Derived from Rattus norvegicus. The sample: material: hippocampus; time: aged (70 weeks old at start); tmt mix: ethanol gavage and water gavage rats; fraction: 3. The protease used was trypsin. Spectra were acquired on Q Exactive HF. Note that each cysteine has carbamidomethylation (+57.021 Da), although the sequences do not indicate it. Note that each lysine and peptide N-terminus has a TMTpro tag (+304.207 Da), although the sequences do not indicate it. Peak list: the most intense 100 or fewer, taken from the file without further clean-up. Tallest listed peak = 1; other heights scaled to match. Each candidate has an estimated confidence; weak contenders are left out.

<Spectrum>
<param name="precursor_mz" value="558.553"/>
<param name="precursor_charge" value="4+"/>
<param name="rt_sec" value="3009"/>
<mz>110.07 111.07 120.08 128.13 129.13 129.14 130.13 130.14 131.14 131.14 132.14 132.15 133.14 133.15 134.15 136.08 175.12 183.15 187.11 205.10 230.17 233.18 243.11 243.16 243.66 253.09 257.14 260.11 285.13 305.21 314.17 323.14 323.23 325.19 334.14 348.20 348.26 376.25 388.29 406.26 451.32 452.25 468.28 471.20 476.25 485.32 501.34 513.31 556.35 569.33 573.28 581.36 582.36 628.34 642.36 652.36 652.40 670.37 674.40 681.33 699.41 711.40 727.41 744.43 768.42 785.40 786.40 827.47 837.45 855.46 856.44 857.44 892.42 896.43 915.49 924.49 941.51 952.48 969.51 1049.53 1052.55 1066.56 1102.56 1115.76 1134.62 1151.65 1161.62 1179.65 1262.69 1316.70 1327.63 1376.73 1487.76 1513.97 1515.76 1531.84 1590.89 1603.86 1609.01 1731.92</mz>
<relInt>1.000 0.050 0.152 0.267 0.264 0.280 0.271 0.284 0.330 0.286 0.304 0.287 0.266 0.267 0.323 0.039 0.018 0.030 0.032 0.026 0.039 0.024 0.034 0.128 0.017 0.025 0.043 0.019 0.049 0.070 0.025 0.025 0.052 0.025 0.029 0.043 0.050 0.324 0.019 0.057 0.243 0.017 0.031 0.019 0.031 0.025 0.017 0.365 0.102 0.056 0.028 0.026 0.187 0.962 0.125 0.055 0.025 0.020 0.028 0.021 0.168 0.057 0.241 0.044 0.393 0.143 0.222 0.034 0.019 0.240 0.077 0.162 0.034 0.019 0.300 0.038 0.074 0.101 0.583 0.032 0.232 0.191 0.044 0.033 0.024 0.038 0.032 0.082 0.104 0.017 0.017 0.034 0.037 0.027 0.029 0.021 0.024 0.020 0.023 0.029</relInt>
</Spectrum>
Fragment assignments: 110.07 = H immonium; 111.07 = H immonium isotope; 120.08 = F immonium; 128.13 = reporter; 129.13 = reporter; 129.14 = reporter; 130.13 = reporter; 130.14 = reporter; 131.14 = reporter; 131.14 = reporter; 132.14 = reporter; 132.15 = reporter; 133.14 = reporter; 133.15 = reporter; 134.15 = reporter; 205.10 = internal FG; 243.11 = internal QN; 253.09 = internal HD; 257.14 = internal HF-CO; 285.13 = internal HF; 305.21 = whole tag; 325.19 = internal NPL; 334.14 = internal FGE; 348.20 = internal PLH; 348.26 = a1; 376.25 = b1; 451.32 = y1; 471.20 = internal HFGE; 476.25 = b6-H2O^2+; 485.32 = a2; 513.31 = b2; 582.36 = y2; 628.34 = b3; 681.33 = internal PLHFGE; 699.41 = a4; 711.40 = y3; 727.41 = b4; 768.42 = y4; 827.47 = a5; 837.45 = b5-H2O; 855.46 = b5; 915.49 = y5; 941.51 = a6; 952.48 = b6-NH3; 969.51 = b6; 1049.53 = b7-NH3; 1052.55 = y6; 1066.56 = b7; 1151.65 = a8; 1161.62 = b8-H2O; 1179.65 = b8; 1262.69 = y8; 1316.70 = b9; 1376.73 = y9; 1487.76 = y10-NH3; 1603.86 = y11
Putative peptide: AHDVQNPLHFGEMK, secure, 99%
Modified residues: only the fixed ones | Theoretical neutral mass: 2230.1814 Da | Explained intensity: 83% | Backbone bonds with an ion: 13 of 13 | Protein's organism: Rattus norvegicus | Measured neutral mass: 2230.183 Da | Stretches of unproven order: none